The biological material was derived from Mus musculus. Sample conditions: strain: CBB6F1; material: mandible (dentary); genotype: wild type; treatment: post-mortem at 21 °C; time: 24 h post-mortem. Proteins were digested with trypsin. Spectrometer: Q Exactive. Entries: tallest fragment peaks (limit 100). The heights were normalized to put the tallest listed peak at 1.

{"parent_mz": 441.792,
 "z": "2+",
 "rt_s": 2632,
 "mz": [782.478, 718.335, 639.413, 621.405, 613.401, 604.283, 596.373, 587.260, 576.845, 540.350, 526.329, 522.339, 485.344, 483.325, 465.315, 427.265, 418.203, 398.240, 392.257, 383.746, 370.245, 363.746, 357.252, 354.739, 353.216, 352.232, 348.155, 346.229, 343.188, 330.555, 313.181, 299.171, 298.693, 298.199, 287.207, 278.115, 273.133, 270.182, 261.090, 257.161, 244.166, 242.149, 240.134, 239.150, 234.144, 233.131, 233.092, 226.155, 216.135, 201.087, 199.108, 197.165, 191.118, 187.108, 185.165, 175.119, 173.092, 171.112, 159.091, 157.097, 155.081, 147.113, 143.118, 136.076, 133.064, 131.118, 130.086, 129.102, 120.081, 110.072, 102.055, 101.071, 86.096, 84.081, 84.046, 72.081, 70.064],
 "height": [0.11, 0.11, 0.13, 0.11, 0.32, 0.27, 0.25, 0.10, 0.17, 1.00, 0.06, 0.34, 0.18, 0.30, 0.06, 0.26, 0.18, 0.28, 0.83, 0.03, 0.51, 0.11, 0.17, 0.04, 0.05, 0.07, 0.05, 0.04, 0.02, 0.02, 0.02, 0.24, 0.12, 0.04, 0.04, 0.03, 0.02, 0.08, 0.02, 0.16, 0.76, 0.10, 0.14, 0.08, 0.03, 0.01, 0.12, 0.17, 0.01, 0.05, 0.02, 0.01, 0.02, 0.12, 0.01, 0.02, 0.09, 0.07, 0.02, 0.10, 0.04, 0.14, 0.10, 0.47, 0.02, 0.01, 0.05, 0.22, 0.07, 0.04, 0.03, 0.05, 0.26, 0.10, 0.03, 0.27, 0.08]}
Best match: VGLQKIPK, high
Modifications: none
Calculated mass: 881.5698 Da
Explained intensity: 61%
Protein's organism: Mus musculus
Observed mass: 881.569 Da
Order taken from the database: none
Matched peaks: 147.113 [y(1)], 244.166 [y(2)], 357.252 [y(3)], 485.344 [y(4)], 613.401 [y(5)], 363.746 [y(6) 2+], 392.257 [y(7) 2+], 157.097 [b(2)], 270.182 [b(3)], 398.240 [b(4)], 526.329 [b(5)], 639.413 [b(6)], 130.086 [y(1)-NH3], 226.155 [y(2)-H2O], 596.373 [y(5)-NH3], 298.693 [y(5)-NH3 2+], 383.746 [y(7)-NH3 2+], 621.405 [b(6)-H2O], 129.102 [a(2)], 370.245 [a(4)], 143.118 [int GL-CO], 171.112 [int GL], 242.149 [int LQ], 257.161 [int QK], 299.171 [int GLQ], 427.265 [int GLQK], 483.325 [int LQKI], 70.064 [Imm-P], 72.081 [Imm-V], 84.081 [Imm-K-NH3], 86.096 [Imm-L/I], 101.071 [Imm-Q]